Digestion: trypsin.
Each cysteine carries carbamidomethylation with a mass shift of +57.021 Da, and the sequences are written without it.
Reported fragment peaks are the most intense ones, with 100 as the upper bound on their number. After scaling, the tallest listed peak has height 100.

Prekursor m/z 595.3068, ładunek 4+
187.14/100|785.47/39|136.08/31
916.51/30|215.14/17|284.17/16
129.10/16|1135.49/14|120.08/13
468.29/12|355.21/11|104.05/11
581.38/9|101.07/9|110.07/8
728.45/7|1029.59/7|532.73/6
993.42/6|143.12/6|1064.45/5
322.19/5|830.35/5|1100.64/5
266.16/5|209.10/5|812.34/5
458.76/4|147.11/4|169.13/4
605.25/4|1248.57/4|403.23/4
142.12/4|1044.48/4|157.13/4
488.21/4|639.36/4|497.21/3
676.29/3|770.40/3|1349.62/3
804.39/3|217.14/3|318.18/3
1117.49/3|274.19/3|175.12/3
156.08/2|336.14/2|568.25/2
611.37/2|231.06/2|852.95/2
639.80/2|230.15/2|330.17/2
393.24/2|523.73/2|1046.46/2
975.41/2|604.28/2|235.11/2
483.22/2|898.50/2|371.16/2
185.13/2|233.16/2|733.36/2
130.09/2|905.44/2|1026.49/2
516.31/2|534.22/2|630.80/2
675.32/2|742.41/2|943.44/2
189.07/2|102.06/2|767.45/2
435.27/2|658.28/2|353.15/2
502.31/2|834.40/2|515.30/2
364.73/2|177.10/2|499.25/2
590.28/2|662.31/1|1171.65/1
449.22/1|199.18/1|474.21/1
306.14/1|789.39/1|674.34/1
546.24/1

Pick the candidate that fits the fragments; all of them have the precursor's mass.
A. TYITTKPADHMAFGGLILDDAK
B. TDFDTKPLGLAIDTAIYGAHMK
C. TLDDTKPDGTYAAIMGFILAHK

Chosen: C (TLDDTKPDGTYAAIMGFILAHK). Matched b and y ion counts: 2 for A, 1 for B and 25 for C.

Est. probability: 99%
Fragment matches:
- immonium M, 104.05
- immonium H, 110.07
- immonium F, 120.08
- y1-18, 129.10
- y1-17, 130.09
- immonium Y, 136.08
- y1, 147.11
- int. AI-28, 157.13
- int. AI, 185.13
- a2, 187.14
- int. MG, 189.07
- int. AH, 209.10
- b2, 215.14
- int. TK, 230.15
- int. DD, 231.06
- int. YA, 235.11
- y2-18, 266.16
- y2, 284.17
- int. YAA, 306.14
- int. GFI, 318.18
- int. LAH, 322.19
- b3, 330.17
- int. MGF, 336.14
- y3, 355.21
- y6(2+), 364.73
- int. PDGT, 371.16
- y7(2+), 393.24
- int. ILAH, 435.27
- int. IMGF, 449.22
- y8(2+), 458.76
- y4, 468.29
- y9(2+), 515.30
- int. PDGTY, 534.22
- b5, 546.24
- y5, 581.38
- b11(2+), 604.28
- int. PDGTYA, 605.25
- b12-18(2+), 630.80
- b12(2+), 639.80
- b6, 674.34
- y6, 728.45
- y7, 785.47
- y16(2+), 852.95
- y8, 916.51
- b9, 943.44
- y9, 1029.59
- b10, 1044.48
- y10, 1100.64
- y11, 1171.65
- b13, 1349.62